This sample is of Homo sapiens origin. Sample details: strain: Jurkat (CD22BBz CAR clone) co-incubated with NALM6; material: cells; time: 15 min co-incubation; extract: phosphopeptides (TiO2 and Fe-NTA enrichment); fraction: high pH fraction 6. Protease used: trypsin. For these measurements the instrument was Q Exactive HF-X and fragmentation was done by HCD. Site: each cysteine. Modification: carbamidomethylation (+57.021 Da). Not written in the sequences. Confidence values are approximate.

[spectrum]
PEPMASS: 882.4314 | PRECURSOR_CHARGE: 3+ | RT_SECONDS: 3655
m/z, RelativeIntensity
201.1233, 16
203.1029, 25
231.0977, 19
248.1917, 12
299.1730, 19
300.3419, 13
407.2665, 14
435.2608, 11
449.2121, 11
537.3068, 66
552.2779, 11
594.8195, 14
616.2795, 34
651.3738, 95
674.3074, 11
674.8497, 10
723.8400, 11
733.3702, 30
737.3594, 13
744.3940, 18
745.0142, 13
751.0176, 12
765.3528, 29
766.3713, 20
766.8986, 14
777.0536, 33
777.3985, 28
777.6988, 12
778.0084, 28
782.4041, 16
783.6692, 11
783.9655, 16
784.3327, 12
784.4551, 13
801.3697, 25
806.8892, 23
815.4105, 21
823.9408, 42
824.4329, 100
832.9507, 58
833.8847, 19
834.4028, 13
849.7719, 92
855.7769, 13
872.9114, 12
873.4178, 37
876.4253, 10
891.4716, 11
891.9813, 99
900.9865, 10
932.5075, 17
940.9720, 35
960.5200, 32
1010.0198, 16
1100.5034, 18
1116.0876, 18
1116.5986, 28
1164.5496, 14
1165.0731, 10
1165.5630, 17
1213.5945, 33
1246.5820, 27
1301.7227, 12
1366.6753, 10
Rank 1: TTNPDVHPTEAT(ph)PSSTFTGIR(+6)PAR(+6)
Estimated probability: 85%
Chemical formula: C97[13C]12H174N33O41P
Calculated monoisotopic mass: 2644.2685 Da
Precursor mass error: +1.5 ppm
Share of listed intensity explained: 39%
Bonds covered: 5 of 23
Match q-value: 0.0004
Protein: Oxidation resistance protein 1 (OXR1, Q8N573)
Protein positions: 175-198
Species: Homo sapiens
Precursor neutral mass: 2644.272 Da
Labelled peaks: y12(2+) (651.3738); y14(2+) (777.3985); y17(2+) (940.9720); y21(2+) (1165.0731); y21(3+) (777.0536); b2 (203.1029); b7 (765.3528); y13-17(2+) (733.3702); y17-98(2+) (891.9813); y18-98(2+) (960.5200); y21-98(2+) (1116.0876); b12-98 (1246.5820); a7 (737.3594); parent-98(3+) (849.7719); parent-18(3+) (876.4253); int. PDVH (449.2121); y21-98(2+) isotope (1116.5986)